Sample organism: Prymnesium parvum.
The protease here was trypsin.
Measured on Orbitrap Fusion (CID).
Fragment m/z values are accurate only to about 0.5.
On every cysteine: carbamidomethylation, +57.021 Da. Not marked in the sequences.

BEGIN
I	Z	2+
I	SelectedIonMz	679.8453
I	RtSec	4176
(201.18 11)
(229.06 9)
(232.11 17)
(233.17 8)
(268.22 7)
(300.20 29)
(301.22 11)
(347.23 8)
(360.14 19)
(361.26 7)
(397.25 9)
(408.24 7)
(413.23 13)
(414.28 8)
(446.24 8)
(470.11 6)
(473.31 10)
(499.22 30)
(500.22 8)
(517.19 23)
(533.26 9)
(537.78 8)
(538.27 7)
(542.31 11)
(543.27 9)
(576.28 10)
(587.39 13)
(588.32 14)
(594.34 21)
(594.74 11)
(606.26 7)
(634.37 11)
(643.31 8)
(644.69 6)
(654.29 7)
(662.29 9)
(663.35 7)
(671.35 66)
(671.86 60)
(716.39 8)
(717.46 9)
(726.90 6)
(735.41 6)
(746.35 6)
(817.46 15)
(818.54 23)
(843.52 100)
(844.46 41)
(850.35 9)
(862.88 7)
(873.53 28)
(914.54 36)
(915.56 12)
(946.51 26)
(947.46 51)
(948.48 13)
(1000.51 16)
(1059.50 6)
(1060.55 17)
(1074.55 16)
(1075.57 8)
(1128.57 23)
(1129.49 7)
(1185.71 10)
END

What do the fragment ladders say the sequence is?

From precursor m/z 679.8453 and charge 2+, the neutral mass comes to 1357.676 Da.

y ladder as read from the C-terminus, with water plus a proton (19.018) as the base:
y2 232.11: +213.09 = a gap that may be G + R, or N + V (this step gives no order)
y3 360.14: +128.03 = K/Q
y4 473.31: +113.17 = L/I
y5 587.39: +114.08 = N
y6 716.39: +129.00 = E
y7 817.46: +101.07 = T
y8 946.51: +129.05 = E
y9 1059.50: +112.99 = L/I
Step from the final y ion to the whole peptide (MH+): 299.18 = a gap that may be L/I + W (this step gives no order)

b ions in order from the N-terminus, measured from a proton (1.007):
b2 229.06: +228.05 = a gap that may be D + L/I, or E + V, or M + P, or N + N (this step gives no order)
b3 300.20: +71.14 = A
b4 413.23: +113.03 = L/I
b5 542.31: +129.08 = E
b6 643.31: +101.00 = T

Putting the steps together: (228.05 Da)ALETENL(K/Q)(213.09 Da). This is not a full sequence. L is written for L/I.

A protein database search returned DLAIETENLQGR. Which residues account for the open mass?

228.05: DL, 228.111 by calculation
213.09: GR, 213.123 by calculation
Total: 1357.684 Da calculated, 1357.676 Da from the precursor.

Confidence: secure
Ions assigned: 300.20 b3; 946.51 y8; 360.14 y3; 232.11 y2; 817.46 y7; 587.39 y5; 413.23 b4; 542.31 b5; 201.18 a2; 473.31 y4; 229.06 b2; 643.31 b6; 716.39 y6; 1059.50 y9